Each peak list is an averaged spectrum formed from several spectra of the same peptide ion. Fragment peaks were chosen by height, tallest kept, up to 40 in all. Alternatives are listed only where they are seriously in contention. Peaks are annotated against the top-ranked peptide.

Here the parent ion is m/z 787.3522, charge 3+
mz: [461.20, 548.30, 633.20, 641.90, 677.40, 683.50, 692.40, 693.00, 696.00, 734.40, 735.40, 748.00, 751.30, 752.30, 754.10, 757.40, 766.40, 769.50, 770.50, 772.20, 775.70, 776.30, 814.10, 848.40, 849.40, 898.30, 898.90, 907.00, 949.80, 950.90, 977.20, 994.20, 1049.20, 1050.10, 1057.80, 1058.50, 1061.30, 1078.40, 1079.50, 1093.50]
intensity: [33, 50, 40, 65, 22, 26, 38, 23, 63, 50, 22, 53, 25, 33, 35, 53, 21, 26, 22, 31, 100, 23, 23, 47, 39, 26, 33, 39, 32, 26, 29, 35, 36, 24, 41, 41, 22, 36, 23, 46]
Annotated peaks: 461.20 -> y4; 548.30 -> y5 +S; 677.40 -> y6 +E; 734.40 -> y7 +G; 848.40 -> y8 +N; 1078.40 -> y10 +TE; 641.90 -> b11(2+); 692.40 -> b12(2+) +T; 814.10 -> b14(2+) +EN; 907.00 -> b16(2+) +GE; 994.20 -> b18(2+) +SS; 1057.80 -> b19(2+) +Q; 1093.50 -> b20(2+) +A; 683.50 -> b12-H2O(2+); 735.40 -> y7 isotope; 1079.50 -> y10 isotope
Suggested sequence: C[Carbamidomethyl]PHTEDTTIQVTENGESSQAR
Reliability: very high, 99%
Modifications: carbamidomethylation on C1
Formula: C93H150N30O40S
Intensity explained: 41%
Protein match: Uromodulin (Umod, P27590)
Position in protein: 530-550
Organism: Rattus norvegicus
Order not shown by the fragments: C1-V11

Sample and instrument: Species sampled: Rattus norvegicus. For these spectra the fragmentation method was CID. Fragment masses are of low resolution, good to about 0.5 m/z.